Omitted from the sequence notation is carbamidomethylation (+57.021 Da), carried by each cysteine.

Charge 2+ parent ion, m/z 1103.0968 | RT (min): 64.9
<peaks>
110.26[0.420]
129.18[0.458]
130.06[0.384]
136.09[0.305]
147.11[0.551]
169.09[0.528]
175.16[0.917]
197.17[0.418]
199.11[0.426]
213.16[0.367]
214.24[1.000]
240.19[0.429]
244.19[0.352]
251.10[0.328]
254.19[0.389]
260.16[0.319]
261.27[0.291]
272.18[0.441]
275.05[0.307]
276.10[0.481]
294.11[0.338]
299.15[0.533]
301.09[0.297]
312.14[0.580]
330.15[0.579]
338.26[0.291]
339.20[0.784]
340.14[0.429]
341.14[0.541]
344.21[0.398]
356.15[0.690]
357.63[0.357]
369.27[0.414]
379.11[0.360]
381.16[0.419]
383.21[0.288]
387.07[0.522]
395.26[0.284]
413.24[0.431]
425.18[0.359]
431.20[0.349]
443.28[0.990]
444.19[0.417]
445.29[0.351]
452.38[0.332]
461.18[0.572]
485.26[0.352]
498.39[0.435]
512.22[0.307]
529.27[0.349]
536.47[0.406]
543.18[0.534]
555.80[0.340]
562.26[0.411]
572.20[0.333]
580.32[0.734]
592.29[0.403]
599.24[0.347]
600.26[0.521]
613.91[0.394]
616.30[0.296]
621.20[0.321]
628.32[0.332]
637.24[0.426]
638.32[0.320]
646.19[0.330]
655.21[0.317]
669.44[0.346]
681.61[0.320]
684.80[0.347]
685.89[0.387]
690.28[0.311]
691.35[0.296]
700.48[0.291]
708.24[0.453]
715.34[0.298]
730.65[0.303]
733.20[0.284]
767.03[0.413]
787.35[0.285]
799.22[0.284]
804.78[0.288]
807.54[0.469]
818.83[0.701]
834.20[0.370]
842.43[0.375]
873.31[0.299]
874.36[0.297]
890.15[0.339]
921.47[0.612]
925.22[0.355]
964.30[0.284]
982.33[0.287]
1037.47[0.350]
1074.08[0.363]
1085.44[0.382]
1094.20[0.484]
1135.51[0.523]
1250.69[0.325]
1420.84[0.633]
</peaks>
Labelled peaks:
147.11 y1 +K
452.38 y3 +K[+14.0157]Y
580.32 y4 +Q
708.24 y5 +Q
807.54 y6 +V
921.47 y7 +N
1135.51 y9 +TL
1250.69 y10 +D
1420.84 y12 +GL
982.33 y17^2
356.15 b3 +QIN
443.28 b4 +S
842.43 b8
338.26 b3-H2O
425.18 b4-H2O
214.24 a2
1094.20 parent-H2O^2
136.09 imm Y
Putative IDs:
- QINSQTLGLDTLNVQQK[+14.0157]YK - 0.85
- other - 0.15
Mods: methylation on K17
Monoisotopic mass: 2204.1801 Da
Intensity explained: 23%
Bond coverage: 13 of 18

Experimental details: The sample is from Salmonella phage SPN3US. Sample conditions: material: cells; medium: M9CA medium with glucose. Digestion of the proteins employed trypsin. Instrument used: Orbitrap Fusion Lumos. The fragment scans are low resolution (about ±0.5 m/z).